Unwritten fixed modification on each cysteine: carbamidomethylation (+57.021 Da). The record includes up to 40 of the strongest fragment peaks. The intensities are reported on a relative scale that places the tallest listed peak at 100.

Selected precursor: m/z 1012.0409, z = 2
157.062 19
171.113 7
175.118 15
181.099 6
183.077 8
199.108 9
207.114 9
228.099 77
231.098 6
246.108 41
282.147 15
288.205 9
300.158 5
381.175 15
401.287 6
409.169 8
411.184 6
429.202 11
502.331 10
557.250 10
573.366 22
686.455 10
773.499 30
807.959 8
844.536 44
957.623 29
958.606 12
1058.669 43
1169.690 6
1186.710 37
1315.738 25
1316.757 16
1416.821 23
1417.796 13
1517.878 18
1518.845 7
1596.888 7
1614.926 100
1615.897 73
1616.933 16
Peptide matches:
  SSAYPTTEQTLASIATLLR - confident, 99%
Theoretical neutral mass: 2022.0633 Da | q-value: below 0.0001 | Organism: Mycobacterium tuberculosis
Ion assignments: 157.062 = b2-18 | 171.113 = int. PT-28 | 175.118 = y1 | 181.099 = int. PT-18 | 199.108 = int. PT | 228.099 = b3-18 | 231.098 = int. TE | 246.108 = b3 | 282.147 = int. PTT-18 | 288.205 = y2 | 300.158 = int. PTT | 381.175 = a4 | 401.287 = y3 | 409.169 = b4 | 429.202 = int. PTTE | 502.331 = y4 | 573.366 = y5 | 686.455 = y6 | 773.499 = y7 | 807.959 = y15(2+) | 844.536 = y8 | 957.623 = y9 | 1058.669 = y10 | 1169.690 = y11-17 | 1186.710 = y11 | 1315.738 = y12 | 1416.821 = y13 | 1517.878 = y14 | 1596.888 = y15-18 | 1614.926 = y15

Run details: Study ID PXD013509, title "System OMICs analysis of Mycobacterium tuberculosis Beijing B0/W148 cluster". Sampled organism(s): Mycobacterium tuberculosis. Proteins were proteolysed with trypsin. For these measurements the instrument was Q Exactive.